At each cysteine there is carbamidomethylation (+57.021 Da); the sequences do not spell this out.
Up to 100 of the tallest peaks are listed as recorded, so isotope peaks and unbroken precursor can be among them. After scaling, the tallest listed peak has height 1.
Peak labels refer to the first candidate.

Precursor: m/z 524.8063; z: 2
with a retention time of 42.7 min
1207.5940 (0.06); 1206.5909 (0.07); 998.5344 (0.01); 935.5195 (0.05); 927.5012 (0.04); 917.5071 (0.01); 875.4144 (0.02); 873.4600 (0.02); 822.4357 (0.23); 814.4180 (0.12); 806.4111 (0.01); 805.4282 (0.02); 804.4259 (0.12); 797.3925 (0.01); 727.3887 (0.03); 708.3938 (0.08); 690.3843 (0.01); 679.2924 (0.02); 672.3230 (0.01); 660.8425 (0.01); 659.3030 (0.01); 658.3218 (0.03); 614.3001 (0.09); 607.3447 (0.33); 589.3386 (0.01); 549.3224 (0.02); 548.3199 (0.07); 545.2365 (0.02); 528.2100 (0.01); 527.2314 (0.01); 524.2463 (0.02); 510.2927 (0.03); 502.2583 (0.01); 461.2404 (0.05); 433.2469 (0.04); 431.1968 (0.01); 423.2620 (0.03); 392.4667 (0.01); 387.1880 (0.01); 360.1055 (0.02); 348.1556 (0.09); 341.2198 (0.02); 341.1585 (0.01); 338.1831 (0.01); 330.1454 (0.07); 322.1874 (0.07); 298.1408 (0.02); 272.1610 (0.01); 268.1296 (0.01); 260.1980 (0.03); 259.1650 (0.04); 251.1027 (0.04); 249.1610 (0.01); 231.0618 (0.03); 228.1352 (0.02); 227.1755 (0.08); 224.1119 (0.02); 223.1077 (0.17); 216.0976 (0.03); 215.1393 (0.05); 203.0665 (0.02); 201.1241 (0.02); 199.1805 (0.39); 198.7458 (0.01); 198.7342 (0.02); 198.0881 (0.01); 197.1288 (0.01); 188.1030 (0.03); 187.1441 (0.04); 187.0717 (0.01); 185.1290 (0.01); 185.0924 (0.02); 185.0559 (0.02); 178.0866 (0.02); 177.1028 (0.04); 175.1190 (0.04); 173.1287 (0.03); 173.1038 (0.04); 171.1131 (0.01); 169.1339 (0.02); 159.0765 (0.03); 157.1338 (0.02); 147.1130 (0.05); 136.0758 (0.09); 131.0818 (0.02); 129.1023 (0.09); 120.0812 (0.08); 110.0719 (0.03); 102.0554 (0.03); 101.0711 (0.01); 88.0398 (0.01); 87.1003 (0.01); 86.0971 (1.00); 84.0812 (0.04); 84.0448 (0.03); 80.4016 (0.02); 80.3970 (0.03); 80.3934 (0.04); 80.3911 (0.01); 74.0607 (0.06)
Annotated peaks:
m/z 147.1130: y(1) +K
m/z 260.1980: y(2) +L
m/z 423.2620: y(3) +Y
m/z 510.2927: y(4) +S
m/z 607.3447: y(5) +P
m/z 708.3938: y(6) +T
m/z 822.4357: y(7) +N
m/z 935.5195: y(8) +L
m/z 227.1755: b(2) +LL
m/z 341.2198: b(3) +N
m/z 129.1023: y(1)-18
m/z 589.3386: y(5)-18
m/z 690.3843: y(6)-18
m/z 804.4259: y(7)-18
m/z 917.5071: y(8)-18
m/z 199.1805: a(2)
m/z 185.0924: PS internal
m/z 188.1030: NT-28 internal
m/z 198.0881: NT-18 internal
m/z 216.0976: NT internal
m/z 223.1077: SY-28 internal
m/z 228.1352: LN internal
m/z 251.1027: SY internal
m/z 330.1454: PSY-18 internal
m/z 348.1556: PSY internal
m/z 461.2404: PSYL internal
m/z 74.0607: immonium T
m/z 84.0812: immonium K-17
m/z 86.0971: immonium L/I
m/z 136.0758: immonium Y
m/z 87.1003: immonium L/I iso1
m/z 224.1119: SY-28 internal iso1
m/z 805.4282: y(7)-18 iso1
Ranked matches:
1) LLNTPSYLK: 99%
Mods: none; Calculated monoisotopic mass: 1047.5964 Da; Intensity explained: 65%; Cleavages seen: 8 of 8; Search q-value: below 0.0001; Neutral mass: 1047.598 Da
Likely also present: TGVDSLAISIGTSHGR (3+), giving b(2) 159.0765, y(1) 175.1190, y(6) 614.3001, y(7) 727.3887, y(8) 814.4180, y(9) 927.5012, y(10) 998.5344

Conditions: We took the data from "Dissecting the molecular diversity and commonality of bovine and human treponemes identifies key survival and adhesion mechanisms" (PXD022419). Comparative genomics of bovine digital dermatitis treponemes, human treponemes and a bovine gastrointestinal treponeme, supported by shotgun proteomics of the sequenced strains grown in routine culture. Proteomes were used to confirm expression of genes unique to bovine strains, such as the phosphate utilisation cluster and the mannuronic acid sugar pathway. Sample details: organism: Treponema phagedenis; material: cell pellet. The peptides result from digestion with trypsin. Data acquired on Q Exactive.